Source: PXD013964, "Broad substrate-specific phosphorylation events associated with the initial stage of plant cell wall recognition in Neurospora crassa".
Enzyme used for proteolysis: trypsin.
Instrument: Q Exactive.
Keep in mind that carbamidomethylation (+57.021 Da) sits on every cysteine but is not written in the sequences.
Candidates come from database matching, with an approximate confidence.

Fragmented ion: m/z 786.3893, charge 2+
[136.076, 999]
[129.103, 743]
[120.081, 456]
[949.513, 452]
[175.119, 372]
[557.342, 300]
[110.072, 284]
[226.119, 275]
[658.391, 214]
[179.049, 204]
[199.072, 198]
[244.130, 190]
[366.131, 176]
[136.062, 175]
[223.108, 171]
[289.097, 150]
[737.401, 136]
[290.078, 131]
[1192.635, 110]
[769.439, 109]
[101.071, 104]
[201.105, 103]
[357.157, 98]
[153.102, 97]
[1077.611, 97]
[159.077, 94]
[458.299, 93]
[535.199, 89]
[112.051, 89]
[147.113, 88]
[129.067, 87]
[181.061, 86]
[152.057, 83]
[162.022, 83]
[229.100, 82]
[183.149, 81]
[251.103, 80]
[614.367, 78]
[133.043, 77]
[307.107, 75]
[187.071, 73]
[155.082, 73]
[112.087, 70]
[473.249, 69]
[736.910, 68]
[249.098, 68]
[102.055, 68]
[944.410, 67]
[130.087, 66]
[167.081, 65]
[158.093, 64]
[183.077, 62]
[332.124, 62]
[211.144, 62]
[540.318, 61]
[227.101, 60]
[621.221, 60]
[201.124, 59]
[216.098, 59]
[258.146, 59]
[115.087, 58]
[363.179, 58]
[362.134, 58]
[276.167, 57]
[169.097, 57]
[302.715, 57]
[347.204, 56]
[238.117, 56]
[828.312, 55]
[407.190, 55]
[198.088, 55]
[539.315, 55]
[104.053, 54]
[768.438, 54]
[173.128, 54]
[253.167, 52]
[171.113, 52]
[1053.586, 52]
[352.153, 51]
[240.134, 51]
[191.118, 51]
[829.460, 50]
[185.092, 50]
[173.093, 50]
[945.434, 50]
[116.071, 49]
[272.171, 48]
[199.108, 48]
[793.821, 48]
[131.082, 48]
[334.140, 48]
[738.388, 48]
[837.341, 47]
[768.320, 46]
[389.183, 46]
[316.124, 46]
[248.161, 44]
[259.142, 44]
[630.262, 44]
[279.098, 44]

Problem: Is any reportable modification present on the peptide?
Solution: Yes. Present: acetylation on the N-terminus.

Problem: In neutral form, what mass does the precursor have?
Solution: It is 1570.764 Da, since (m/z − 1.00728) × 2 gives that value.

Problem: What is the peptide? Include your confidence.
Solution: (ac)-SSYDKYQTPLATR [99%]

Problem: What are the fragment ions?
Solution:
mz,ion
101.07,imm(Q)
102.06,a1
112.09,imm(R-NH3)
136.08,imm(Y)
158.09,y1-NH3
175.12,y1
199.07,b2-H2O
259.14,y2-NH3
276.17,y2
347.20,y3
352.15,a3
362.13,b3-H2O
366.13,internal SYD
540.32,y5-NH3
557.34,y5
658.39,y6
768.32,b6-H2O
768.44,y7-H2O
949.51,y8
1077.61,y9
1192.64,y10